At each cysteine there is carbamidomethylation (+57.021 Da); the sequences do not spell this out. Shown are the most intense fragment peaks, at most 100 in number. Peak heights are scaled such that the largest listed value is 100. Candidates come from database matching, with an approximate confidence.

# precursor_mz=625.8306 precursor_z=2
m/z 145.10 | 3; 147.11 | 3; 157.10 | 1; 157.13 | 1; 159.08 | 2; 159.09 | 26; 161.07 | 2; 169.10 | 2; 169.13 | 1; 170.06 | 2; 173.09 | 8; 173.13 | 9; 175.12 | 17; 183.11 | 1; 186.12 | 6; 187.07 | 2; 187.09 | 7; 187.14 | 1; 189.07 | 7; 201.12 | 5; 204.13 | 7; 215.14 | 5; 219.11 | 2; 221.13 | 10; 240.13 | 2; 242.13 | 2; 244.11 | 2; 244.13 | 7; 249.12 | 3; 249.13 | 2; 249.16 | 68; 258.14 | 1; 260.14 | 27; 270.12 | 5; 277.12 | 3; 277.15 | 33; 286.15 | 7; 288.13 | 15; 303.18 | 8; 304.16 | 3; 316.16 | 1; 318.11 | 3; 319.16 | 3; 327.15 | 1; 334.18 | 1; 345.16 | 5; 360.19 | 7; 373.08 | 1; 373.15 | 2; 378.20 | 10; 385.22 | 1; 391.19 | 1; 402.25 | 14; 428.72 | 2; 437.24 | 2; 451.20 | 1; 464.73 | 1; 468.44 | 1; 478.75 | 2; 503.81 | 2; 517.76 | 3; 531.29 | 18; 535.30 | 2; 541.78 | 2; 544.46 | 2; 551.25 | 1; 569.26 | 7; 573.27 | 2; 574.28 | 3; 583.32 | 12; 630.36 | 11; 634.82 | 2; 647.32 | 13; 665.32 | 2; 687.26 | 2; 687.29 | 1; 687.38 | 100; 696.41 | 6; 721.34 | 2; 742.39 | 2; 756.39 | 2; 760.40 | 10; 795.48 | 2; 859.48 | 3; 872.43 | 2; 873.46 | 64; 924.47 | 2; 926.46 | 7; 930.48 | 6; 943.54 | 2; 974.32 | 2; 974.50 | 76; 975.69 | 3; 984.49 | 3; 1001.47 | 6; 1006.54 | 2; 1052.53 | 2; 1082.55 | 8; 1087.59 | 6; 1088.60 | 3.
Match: YLTWGVEVQR (99%)
Modified residues: none; Chemical formula: C58H87N15O16; Calculated monoisotopic mass: 1249.6455 Da; Explained intensity: 68%; Cleavages seen: 9 of 9; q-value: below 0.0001; Protein match: Cyclic nucleotide-binding domain-containing protein (B9G79_02585, A0A1Z3N4Y6); Position in protein: 294-303; Measured neutral mass: 1249.647 Da; Residues whose order the peaks leave open: none
What each peak is:
- 175.12: y1 +R
- 303.18: y2 +Q
- 402.25: y3 +V
- 531.29: y4 +E
- 630.36: y5 +V
- 687.38: y6 +G
- 873.46: y7 +W
- 437.24: y7^2
- 974.50: y8 +T
- 1087.59: y9 +L
- 277.15: b2 +YL
- 378.20: b3 +T
- 286.15: y2-17
- 385.22: y3-17
- 428.72: y7-17^2
- 478.75: y8-18^2
- 535.30: y9-18^2
- 360.19: b3-18
- 249.16: a2
- 157.10: internal GV
- 187.14: internal LT-28
- 215.14: internal LT
- 244.11: internal WG
- 260.14: internal TW-28
- 270.12: internal TW-18
- 288.13: internal TW
- 327.15: internal TWG-18
- 345.16: internal TWG
- 159.09: immonium W

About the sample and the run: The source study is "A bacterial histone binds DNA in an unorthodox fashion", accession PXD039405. The sample: organism: Bdellovibrio bacteriovorus; material: cells; extract: whole cell extract; method: Q Exactive, HCD, 120 min gradient. The proteins underwent trypsin digestion. The technique used to fragment the peptides was HCD.